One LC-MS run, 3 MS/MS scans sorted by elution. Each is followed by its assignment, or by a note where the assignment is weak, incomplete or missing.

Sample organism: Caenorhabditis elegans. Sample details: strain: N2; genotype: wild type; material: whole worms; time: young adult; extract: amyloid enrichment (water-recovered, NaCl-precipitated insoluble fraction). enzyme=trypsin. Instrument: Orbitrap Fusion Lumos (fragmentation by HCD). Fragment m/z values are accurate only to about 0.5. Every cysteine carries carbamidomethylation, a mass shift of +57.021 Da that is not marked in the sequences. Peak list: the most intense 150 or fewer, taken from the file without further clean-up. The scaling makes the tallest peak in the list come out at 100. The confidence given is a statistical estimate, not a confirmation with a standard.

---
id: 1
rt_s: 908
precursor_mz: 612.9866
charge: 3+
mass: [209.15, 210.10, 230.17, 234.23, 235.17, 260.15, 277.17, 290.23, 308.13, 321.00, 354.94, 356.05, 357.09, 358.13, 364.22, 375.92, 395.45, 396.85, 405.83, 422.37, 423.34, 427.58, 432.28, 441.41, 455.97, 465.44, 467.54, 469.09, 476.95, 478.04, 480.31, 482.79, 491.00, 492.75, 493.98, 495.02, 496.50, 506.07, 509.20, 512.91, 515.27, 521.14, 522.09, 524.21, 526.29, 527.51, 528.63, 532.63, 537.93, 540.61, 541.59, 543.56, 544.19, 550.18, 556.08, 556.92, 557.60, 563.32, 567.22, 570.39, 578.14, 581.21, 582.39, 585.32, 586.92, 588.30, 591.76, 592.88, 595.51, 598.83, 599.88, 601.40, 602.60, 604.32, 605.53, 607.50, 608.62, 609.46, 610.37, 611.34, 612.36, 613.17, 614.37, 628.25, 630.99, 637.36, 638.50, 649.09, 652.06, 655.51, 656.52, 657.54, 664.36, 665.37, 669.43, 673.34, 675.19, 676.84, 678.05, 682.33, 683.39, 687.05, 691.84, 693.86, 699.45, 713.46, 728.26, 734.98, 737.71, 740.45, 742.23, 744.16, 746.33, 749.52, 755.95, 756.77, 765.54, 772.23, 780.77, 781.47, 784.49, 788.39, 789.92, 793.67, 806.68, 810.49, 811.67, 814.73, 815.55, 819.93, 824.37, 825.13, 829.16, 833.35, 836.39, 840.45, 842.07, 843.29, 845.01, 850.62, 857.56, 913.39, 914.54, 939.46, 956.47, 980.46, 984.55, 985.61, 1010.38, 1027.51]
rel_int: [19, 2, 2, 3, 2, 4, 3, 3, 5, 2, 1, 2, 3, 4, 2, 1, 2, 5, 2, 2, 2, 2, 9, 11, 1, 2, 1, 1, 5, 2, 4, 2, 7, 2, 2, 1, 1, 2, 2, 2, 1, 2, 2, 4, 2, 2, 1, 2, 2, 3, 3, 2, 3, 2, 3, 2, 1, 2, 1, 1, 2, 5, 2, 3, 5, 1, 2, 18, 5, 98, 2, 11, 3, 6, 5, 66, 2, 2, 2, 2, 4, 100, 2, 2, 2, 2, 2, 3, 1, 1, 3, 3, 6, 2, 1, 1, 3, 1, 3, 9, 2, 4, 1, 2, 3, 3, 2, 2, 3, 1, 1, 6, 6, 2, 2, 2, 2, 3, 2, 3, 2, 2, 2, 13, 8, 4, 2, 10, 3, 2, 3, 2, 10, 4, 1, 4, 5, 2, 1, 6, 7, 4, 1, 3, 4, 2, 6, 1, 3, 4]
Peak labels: -
Possible peptides: no confident match

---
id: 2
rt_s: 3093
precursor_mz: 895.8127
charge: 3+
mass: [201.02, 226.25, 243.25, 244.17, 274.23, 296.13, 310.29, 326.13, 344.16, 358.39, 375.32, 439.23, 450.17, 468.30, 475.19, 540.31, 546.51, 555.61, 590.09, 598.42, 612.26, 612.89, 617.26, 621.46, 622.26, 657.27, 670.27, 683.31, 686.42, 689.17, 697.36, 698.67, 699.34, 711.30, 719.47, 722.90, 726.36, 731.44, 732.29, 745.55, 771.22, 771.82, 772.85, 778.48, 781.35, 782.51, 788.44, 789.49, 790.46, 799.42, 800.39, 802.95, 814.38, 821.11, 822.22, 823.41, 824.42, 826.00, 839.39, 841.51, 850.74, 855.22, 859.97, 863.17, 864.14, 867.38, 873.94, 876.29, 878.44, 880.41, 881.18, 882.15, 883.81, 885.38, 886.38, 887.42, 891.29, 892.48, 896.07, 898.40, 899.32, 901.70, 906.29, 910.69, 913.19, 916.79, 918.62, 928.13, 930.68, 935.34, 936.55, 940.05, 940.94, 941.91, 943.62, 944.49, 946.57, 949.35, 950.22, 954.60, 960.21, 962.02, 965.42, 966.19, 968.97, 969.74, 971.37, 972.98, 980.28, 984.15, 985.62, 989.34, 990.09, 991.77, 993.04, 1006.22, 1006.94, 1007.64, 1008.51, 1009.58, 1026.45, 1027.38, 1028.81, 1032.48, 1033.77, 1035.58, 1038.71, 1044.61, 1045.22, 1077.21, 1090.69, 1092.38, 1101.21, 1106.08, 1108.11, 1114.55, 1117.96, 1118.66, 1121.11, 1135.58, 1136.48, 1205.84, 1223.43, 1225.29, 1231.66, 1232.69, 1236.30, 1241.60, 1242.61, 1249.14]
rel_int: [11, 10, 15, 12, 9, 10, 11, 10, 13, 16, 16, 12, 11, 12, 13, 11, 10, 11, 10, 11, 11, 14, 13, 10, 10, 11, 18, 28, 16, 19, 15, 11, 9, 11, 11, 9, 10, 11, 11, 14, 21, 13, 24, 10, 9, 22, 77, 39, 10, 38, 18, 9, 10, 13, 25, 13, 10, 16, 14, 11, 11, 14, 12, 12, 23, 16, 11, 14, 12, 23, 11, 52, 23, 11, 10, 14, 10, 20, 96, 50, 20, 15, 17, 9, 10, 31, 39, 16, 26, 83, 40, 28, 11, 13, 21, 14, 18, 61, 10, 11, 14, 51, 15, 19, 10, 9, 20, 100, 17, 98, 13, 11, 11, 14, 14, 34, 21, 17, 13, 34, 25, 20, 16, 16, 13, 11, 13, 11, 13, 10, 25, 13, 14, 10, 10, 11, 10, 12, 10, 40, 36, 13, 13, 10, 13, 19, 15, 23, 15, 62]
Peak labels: 274.23 y2, 617.26 y5, 731.44 y6, 788.44 y7, 935.34 y8, 1135.58 y10, 722.90 y13^2, 201.02 b2, 799.42 b7, 898.40 b8, 1026.45 b9, 1241.60 b11, 719.47 b13^2, 949.35 b17^2, 296.13 b3-18, 781.35 b7-18, 880.41 b8-18, 789.49 y7 isotope, 800.39 b7 isotope, 899.32 b8 isotope, 1027.38 b9 isotope, 1242.61 b11 isotope
Possible peptides:
#1 VTLEDQIVQTNPVLEAFGNAK(carb)TVR, high, 90%
Molecular formula: C117H193N33O39
Bond coverage: 12 of 23

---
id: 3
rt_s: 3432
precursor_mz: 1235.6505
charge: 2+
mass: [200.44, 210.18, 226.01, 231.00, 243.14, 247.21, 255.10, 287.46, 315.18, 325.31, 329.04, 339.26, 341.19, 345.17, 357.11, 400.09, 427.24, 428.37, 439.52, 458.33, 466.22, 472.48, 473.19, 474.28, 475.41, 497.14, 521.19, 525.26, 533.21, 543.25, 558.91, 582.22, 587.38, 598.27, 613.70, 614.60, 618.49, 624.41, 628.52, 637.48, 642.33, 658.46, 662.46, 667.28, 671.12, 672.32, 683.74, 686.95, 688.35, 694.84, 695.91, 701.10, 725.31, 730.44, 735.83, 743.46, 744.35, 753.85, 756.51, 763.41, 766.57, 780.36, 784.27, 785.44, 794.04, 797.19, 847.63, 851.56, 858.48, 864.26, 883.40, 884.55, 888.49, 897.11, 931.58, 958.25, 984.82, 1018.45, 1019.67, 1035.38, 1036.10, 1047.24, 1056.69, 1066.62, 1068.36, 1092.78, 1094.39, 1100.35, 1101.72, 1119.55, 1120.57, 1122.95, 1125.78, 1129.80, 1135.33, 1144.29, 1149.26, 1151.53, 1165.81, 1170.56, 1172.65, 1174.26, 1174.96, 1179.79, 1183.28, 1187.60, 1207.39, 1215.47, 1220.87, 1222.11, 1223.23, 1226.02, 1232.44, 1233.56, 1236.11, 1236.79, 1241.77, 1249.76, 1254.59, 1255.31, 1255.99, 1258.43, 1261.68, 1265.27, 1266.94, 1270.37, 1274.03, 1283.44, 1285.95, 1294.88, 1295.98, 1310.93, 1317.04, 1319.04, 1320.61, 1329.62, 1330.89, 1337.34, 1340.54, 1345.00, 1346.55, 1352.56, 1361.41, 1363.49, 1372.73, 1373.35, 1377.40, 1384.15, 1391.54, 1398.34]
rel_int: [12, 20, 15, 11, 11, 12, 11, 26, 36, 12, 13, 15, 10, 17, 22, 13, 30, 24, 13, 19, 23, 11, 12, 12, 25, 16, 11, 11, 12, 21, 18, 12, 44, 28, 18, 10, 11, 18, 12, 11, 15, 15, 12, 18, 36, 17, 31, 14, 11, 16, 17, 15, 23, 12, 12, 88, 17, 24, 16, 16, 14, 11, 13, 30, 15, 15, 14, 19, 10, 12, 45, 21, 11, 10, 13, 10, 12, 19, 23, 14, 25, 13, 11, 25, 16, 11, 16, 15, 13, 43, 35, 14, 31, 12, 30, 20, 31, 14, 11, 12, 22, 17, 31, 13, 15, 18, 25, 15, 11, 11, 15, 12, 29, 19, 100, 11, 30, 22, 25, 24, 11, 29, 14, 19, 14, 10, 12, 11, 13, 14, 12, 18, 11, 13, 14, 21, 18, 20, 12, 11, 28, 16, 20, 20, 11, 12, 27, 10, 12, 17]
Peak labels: 345.17 y3, 474.28 y4, 587.38 y5, 743.46 y7, 858.48 y8, 1018.45 y9, 1119.55 y10, 1232.44 y11, 315.18 b4, 543.25 b6, 883.40 b10, 525.26 b6-18, 744.35 y7 isotope, 884.55 b10 isotope, 1120.57 y10 isotope, 1233.56 y11 isotope
Possible peptides:
#1 ASGVIDAGLVLNQLTCN(deam)GVLEGIR, very high, 98%
Molecular formula: C105H180N30O36S
Bond coverage: 11 of 23